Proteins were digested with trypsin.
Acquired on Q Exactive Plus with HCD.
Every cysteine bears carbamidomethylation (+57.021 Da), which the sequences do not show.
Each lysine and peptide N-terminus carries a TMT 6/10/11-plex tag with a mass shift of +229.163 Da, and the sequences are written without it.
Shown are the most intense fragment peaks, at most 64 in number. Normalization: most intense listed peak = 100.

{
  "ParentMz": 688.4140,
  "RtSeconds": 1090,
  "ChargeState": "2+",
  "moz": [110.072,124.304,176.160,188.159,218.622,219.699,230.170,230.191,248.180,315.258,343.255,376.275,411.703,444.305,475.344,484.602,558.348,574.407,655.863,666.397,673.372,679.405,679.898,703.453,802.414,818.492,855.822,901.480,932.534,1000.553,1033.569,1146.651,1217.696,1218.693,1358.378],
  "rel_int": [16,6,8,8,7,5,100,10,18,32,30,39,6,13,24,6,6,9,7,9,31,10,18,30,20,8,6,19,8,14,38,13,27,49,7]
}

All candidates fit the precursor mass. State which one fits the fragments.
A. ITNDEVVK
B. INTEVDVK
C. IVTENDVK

Chosen: A (ITNDEVVK).

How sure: very strong, 99%
Matched peaks: y1 (376.28); y2 (475.34); y3 (574.41); y4 (703.45); y5 (818.49); y6 (932.53); y7 (1033.57); b1 (343.26); b2 (444.31); b3 (558.35); b4 (673.37); b5 (802.41); b6 (901.48); b7 (1000.55); a1 (315.26); p-H2O²⁺ (679.41); p-NH3²⁺ (679.90); intact tag (230.17)